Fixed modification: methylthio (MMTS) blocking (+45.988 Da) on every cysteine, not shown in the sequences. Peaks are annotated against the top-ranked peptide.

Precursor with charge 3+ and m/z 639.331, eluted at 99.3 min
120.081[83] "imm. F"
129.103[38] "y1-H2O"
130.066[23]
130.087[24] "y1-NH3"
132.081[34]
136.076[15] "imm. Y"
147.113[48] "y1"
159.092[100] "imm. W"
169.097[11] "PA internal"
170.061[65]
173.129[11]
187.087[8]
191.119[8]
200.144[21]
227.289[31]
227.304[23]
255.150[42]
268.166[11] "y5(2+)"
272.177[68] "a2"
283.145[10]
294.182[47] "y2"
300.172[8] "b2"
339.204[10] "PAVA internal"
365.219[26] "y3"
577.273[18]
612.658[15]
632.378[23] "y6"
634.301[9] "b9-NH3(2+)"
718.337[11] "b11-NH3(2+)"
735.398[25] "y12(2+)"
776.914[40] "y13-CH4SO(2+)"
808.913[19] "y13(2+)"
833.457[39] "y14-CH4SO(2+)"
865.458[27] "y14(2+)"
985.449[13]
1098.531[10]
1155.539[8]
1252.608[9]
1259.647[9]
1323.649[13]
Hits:
- WLM[+15.9949]YLREEFPAVAFK, probability 99%
Modifications: oxidation on M3
Molecular formula: C93H134N20O22S
Cleavages seen: 8 of 14
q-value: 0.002
Measured neutral mass: 1914.971 Da

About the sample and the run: This sample is of Arabidopsis thaliana origin. Recorded for this sample: strain: Col-0; material: seedlings, 7-day-old; extract: streptavidin pull-down of biotinylated proteins, on-bead trypsin digest. Enzyme used for proteolysis: trypsin. Mass spectrometer: Orbitrap Exploris 480. Fragmentation method: HCD.